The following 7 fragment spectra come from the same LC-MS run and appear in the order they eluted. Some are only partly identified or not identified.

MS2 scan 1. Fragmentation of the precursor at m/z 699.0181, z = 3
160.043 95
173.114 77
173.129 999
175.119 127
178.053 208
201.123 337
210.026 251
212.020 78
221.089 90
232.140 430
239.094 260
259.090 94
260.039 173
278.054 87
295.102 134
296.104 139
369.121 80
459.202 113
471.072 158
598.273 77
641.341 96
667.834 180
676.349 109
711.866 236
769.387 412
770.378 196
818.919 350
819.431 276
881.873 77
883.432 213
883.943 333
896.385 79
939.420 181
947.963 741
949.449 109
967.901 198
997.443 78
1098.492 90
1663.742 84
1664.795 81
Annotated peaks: 175.119 -> y1+; 232.140 -> y2+; 676.349 -> y12++; 711.866 -> y13++; 769.387 -> y14++; 818.919 -> y15++; 883.432 -> y16++; 947.963 -> y17++; 201.123 -> b2+; 459.202 -> b4+; 667.834 -> y12-NH3++; 173.129 -> a2+; 259.090 -> int(EE)
Interpretation: TVEEVDAAMNARPHKVDGR
Estimated confidence: 90%
Modifications: none; Formula: C86H143N29O30S; Observed mass: 2094.032 Da; Residues the ladder does not order: T1-V2, A8-D17

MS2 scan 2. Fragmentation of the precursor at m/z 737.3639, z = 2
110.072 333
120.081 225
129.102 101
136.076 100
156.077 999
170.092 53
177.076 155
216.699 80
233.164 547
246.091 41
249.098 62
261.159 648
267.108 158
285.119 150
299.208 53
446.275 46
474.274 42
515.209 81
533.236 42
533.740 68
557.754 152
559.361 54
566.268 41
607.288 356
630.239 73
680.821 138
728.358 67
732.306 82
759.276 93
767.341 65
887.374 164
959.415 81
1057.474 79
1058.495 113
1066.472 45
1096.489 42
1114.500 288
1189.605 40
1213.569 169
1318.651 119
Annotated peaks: 156.077 -> y1+; 285.119 -> y2+; 515.209 -> y4+; 630.239 -> y5+; 759.276 -> y6+; 887.374 -> y7+; 1057.474 -> y9+; 1114.500 -> y10+; 557.754 -> y10++; 1213.569 -> y11+; 607.288 -> y11++; 680.821 -> y12++; 261.159 -> b2+; 474.274 -> b5+; 1189.605 -> b11+; 1318.651 -> b12+; 267.108 -> y2-H2O+; 1096.489 -> y10-H2O+; 233.164 -> a2+; 446.275 -> a5+; 728.358 -> precursor-H2O++; 299.208 -> int(GIK); 110.072 -> imm H; 120.081 -> imm F
Interpretation: IFVGGIKEDTEEH
Estimated confidence: 50%
Other possibilities: LFVGGIKEDTEEH (50%)
Observed mass: 1472.713 Da

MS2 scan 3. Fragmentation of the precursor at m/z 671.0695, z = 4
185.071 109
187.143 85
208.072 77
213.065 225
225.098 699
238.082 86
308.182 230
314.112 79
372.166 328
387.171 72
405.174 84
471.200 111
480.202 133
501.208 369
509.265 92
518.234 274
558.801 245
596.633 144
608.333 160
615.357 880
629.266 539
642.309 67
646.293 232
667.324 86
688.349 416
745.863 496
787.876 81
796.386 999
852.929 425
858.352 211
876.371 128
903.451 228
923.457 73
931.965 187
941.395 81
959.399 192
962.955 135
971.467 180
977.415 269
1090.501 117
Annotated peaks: 615.357 -> y5+; 308.182 -> y5++; 509.265 -> y8++; 558.801 -> y9++; 608.333 -> y10++; 688.349 -> y11++; 745.863 -> y12++; 796.386 -> y13++; 852.929 -> y14++; 903.451 -> y15++; 931.965 -> y16++; 225.098 -> b2+; 372.166 -> b3+; 501.208 -> b4+; 629.266 -> b5+; 876.371 -> b7+; 977.415 -> b8+; 1090.501 -> b9+; 787.876 -> y13-NH3++; 923.457 -> y16-NH3++; 858.352 -> b7-H2O+; 959.399 -> b8-H2O+; 480.202 -> b8-H2O++; 405.174 -> int(FEQ)
Interpretation: SHFEQW[+3.9949]GTLTDC[+57.0215]VVMRDPNTKR
Estimated confidence: 90%
Modifications: oxidation to kynurenine on W6 and carbamidomethylation on C12; Formula: C113H177N35O37S2; Observed mass: 2680.249 Da; Residues the ladder does not order: S1-H2, M15-D17, P18-R22

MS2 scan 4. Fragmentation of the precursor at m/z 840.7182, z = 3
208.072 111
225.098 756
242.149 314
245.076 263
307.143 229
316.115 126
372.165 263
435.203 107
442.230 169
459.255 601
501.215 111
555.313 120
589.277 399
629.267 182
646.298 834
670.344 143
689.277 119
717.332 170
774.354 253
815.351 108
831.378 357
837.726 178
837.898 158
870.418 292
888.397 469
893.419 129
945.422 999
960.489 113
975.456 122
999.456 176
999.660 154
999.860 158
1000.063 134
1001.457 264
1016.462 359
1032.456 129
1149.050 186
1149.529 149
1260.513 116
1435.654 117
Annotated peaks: none
Interpretation: no reliable match
Observed mass: 2519.133 Da

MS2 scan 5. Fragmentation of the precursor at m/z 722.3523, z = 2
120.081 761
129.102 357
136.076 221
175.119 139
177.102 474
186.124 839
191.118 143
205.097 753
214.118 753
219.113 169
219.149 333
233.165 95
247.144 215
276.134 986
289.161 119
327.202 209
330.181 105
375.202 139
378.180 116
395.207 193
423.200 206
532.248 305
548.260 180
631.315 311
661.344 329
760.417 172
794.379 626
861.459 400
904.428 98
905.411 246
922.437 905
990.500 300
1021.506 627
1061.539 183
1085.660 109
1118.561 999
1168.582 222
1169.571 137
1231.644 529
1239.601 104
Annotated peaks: 289.161 -> y2+; 532.248 -> y4+; 631.315 -> y5+; 794.379 -> y6+; 922.437 -> y7+; 1021.506 -> y8+; 1168.582 -> y9+; 1239.601 -> y10+; 205.097 -> b2+; 276.134 -> b3+; 423.200 -> b4+; 904.428 -> y7-H2O+; 905.411 -> y7-NH3+; 177.102 -> a2+; 395.207 -> a4+; 186.124 -> int(VN-CO); 191.118 -> int(FA-CO); 214.118 -> int(VN); 219.113 -> int(FA); 219.149 -> int(FV-CO); 247.144 -> int(FV); 375.202 -> int(FVQ); 120.081 -> imm F; 136.076 -> imm Y
Interpretation: GFAFVQYVNERN
Estimated confidence: 99%
Modifications: none; Formula: C66H94N18O19; Species: Homo sapiens; Observed mass: 1442.690 Da; Residues the ladder does not order: G1-F2, N9-E10, R11-N12

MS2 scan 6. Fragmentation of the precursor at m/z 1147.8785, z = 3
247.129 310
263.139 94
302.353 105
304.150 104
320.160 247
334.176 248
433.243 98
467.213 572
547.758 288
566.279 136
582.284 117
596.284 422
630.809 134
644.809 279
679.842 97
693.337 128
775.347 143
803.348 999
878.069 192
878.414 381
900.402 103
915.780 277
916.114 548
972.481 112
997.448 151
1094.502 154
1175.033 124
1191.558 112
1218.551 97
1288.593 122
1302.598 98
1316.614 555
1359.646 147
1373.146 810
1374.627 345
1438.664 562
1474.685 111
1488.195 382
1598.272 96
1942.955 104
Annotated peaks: 247.129 -> y2+; 304.150 -> y3+; 467.213 -> y4+; 566.279 -> y5+; 803.348 -> b7+; 900.402 -> b8+; 997.448 -> b9+; 1094.502 -> b10+; 547.758 -> b10++; 1191.558 -> b11+; 596.284 -> b11++; 1288.593 -> b12+; 644.809 -> b12++; 693.337 -> b13++; 1175.033 -> b22++; 1218.551 -> b23++; 1316.614 -> b25++; 1373.146 -> b26++; 1438.664 -> b27++; 1488.195 -> b28++; 1598.272 -> b30++; 775.347 -> a7+; 263.139 -> int(VY); 320.160 -> int(VYG); 334.176 -> int(YGL); 433.243 -> int(VYGL)
Interpretation: YGPQYGHPPPPPPPPEYGPHADSPVLMVYGLD
Estimated confidence: 90%
Modifications: none; Formula: C162H225N37O45S; Species: Homo sapiens; Observed mass: 3440.614 Da; Residues the ladder does not order: Y1-H7, P14-D22, P24-V25, L31-D32

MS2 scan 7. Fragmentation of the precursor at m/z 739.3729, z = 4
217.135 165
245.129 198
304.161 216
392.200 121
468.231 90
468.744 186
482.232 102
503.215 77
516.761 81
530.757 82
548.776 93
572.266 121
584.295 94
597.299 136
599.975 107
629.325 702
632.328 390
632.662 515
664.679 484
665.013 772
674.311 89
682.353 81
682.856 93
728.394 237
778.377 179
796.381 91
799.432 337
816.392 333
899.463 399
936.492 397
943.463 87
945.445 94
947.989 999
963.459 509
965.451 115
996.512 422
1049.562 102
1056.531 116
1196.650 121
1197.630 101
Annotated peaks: 304.161 -> y2+; 629.325 -> y5+; 728.394 -> y6+; 799.432 -> y7+; 936.492 -> y8+; 468.744 -> y8++; 1049.562 -> y9+; 1196.650 -> y10+; 899.463 -> y15++; 599.975 -> y15+++; 947.989 -> y16++; 632.328 -> y16+++; 996.512 -> y17++; 664.679 -> y17+++; 572.266 -> b5+; 816.392 -> b7+; 963.459 -> b8+; 482.232 -> b8++; 530.757 -> b9++; 945.445 -> b8-H2O+; 217.135 -> int(PF-CO); 245.129 -> int(PF); 392.200 -> int(PFF); 503.215 -> int(EEPF); 632.662 -> y16+++ iso1; 665.013 -> y17+++ iso1
Interpretation: GQKEEPFFPPPEEFVFIHAVPVEER
Estimated confidence: 99%
Modifications: none; Formula: C140H200N32O39; Species: Homo sapiens; Observed mass: 2953.462 Da; Residues the ladder does not order: G1-E5, P6-F7, P11-V15, P21-E23, E24-R25

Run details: The sample is from Homo sapiens. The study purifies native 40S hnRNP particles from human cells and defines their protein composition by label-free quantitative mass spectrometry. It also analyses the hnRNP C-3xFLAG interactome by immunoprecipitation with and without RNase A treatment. Proteolysis: trypsin.